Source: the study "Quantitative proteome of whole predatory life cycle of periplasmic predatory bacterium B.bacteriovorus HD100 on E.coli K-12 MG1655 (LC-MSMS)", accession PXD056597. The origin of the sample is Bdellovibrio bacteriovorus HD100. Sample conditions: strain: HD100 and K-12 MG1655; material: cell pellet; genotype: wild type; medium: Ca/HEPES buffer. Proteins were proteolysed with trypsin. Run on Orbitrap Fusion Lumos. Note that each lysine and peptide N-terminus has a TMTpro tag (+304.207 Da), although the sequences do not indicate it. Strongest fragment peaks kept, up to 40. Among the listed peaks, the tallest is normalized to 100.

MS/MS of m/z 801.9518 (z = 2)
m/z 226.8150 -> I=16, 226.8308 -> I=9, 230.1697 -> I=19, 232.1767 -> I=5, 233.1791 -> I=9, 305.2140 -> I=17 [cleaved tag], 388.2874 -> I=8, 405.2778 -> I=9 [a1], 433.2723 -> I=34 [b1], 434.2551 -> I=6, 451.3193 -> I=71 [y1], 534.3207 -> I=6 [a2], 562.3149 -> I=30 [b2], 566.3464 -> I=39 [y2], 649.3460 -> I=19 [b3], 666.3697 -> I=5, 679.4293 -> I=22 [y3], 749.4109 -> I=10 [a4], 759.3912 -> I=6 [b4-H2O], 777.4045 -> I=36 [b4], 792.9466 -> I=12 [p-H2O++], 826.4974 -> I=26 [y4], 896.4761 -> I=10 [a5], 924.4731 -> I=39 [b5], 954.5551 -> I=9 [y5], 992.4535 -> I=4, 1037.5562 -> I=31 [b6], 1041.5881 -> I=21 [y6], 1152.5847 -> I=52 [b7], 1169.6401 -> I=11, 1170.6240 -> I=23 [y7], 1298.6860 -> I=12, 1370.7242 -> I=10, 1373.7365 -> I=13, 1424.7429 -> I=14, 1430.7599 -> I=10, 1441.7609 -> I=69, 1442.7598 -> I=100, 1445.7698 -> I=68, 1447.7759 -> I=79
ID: QESQFIDK
Conf.: near certain
Other candidates: none close
PTMs: only the fixed ones | Formula: C59[13C]14H117N13[15N]4O22 | Calculated monoisotopic mass: 1601.8910 Da | Precursor mass error: -1.2 ppm | Cleavages seen: 7 of 7 | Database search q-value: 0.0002 | Protein: Putative Mg chelatase (Bd2797, Q6MJI0) | Location: 35-42 | Order not shown by the fragments: none